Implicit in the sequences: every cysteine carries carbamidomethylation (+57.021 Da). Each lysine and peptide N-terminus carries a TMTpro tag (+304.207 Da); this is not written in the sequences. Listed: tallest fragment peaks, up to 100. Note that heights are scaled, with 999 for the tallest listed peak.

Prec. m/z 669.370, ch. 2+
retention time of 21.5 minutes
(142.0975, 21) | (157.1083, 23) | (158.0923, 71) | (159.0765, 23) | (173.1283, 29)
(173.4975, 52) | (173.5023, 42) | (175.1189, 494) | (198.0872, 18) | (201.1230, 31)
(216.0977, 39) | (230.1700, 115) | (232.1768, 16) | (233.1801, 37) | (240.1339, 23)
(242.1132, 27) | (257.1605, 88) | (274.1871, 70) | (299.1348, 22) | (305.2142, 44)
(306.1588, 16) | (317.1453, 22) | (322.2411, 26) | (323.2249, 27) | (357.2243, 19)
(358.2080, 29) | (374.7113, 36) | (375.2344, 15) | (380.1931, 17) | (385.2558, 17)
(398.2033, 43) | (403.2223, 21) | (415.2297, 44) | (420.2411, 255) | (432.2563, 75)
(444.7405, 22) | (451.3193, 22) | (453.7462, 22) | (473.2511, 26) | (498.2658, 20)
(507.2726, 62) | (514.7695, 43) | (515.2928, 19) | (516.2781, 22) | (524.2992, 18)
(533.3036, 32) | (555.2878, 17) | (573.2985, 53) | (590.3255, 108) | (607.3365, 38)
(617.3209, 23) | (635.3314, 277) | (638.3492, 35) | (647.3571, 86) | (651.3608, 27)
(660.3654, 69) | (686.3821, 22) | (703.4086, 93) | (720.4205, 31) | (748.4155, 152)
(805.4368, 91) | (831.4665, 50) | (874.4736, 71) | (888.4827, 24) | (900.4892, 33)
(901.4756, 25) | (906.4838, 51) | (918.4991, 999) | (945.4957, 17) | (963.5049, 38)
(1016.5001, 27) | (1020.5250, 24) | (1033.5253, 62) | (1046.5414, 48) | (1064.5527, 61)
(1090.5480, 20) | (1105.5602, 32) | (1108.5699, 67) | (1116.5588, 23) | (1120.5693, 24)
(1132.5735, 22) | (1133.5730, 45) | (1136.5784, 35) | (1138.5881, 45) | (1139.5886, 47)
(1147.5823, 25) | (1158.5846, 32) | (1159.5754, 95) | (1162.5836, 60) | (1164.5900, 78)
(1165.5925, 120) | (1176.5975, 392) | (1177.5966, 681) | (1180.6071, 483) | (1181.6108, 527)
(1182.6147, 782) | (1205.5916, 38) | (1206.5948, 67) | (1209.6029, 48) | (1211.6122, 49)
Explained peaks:
| m/z | ion |
|---|---|
| 175.12 | y1+ +R |
| 274.19 | y2+ +V |
| 375.23 | y3+ +T |
| 432.26 | y4+ +G |
| 533.30 | y5+ +T |
| 590.33 | y6+ +G |
| 703.41 | y7+ +L |
| 831.47 | y8+ +Q |
| 918.50 | y9+ +S |
| 420.24 | b1+ +D |
| 507.27 | b2+ +S |
| 635.33 | b3+ +Q |
| 748.42 | b4+ +L |
| 805.44 | b5+ +G |
| 906.48 | b6+ +T |
| 963.50 | b7+ +G |
| 1064.55 | b8+ +T |
| 157.11 | y1-H2O+ |
| 158.09 | y1-NH3+ |
| 257.16 | y2-NH3+ |
| 357.22 | y3-H2O+ |
| 358.21 | y3-NH3+ |
| 415.23 | y4-NH3+ |
| 515.29 | y5-H2O+ |
| 516.28 | y5-NH3+ |
| 573.30 | y6-NH3+ |
| 686.38 | y7-NH3+ |
| 900.49 | y9-H2O+ |
| 901.48 | y9-NH3+ |
| 617.32 | b3-H2O+ |
| 945.50 | b7-H2O+ |
| 1046.54 | b8-H2O+ |
| 607.34 | a3+ |
| 720.42 | a4+ |
| 660.37 | precursor-H2O++ |
| 159.08 | internal GT |
| 173.13 | internal TV-CO |
| 198.09 | internal SQ-H2O |
| 201.12 | internal TV |
| 216.10 | internal SQ |
| 317.15 | internal GTGT |
| 305.21 | whole tag |
Ranking:
1. DSQLGTGTVR, near certain
Formula: C49[13C]7H97N15[15N]2O20; Backbone bonds with an ion: 9 of 9; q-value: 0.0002; Observed mass: 1336.725 Da; Order taken from the database: none

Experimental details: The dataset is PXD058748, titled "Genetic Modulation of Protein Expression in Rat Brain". Sample from Rattus norvegicus. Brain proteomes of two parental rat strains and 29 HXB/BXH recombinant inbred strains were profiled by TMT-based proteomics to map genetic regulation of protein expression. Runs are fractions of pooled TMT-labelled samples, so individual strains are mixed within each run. Conditions of this sample: material: whole brain. Digestion of the proteins employed trypsin. Peptides were fragmented with HCD and the spectra were recorded on Orbitrap Fusion.